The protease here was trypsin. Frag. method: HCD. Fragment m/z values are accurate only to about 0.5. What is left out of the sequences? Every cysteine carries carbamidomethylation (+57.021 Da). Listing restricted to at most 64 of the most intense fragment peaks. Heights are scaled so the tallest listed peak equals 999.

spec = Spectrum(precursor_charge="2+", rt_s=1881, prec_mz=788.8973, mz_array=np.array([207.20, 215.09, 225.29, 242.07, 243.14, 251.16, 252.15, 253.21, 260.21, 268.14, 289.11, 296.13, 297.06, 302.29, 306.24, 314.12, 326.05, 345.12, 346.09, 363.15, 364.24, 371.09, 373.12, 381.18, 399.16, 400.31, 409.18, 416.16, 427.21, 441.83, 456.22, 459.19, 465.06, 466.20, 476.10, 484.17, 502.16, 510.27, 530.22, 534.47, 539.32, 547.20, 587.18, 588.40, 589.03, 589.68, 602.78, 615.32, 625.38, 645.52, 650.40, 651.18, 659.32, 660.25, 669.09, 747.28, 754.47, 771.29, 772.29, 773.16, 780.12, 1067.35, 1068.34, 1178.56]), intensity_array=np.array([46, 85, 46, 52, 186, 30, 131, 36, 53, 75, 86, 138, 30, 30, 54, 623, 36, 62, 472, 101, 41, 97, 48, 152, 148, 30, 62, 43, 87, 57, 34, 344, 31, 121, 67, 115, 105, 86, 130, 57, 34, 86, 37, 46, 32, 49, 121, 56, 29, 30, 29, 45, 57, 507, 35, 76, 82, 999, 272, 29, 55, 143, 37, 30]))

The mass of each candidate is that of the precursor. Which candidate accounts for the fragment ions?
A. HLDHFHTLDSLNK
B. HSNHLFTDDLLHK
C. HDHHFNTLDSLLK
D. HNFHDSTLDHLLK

The answer is HNFHDSTLDHLLK, option D. Count of matched b and y ions: 5 for A, 8 for B, 7 for C and 13 for D.

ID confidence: 99%
Peak annotations:
| m/z | ion |
|---|---|
| 243.14 | y2-NH3 |
| 381.18 | b3-H2O |
| 399.16 | b3 |
| 1067.35 | b9 |
| 252.15 | b2 |
| 602.78 | b10(2+) |
| 371.09 | a3 |
| 510.27 | y4 |
| 260.21 | y2 |
| 242.07 | y2-H2O |
| 373.12 | y3 |
| 651.18 | b5 |
| 1068.34 | b9 isotope |
| 400.31 | b3 isotope |
| 1178.56 | y10 |
| 625.38 | y5 |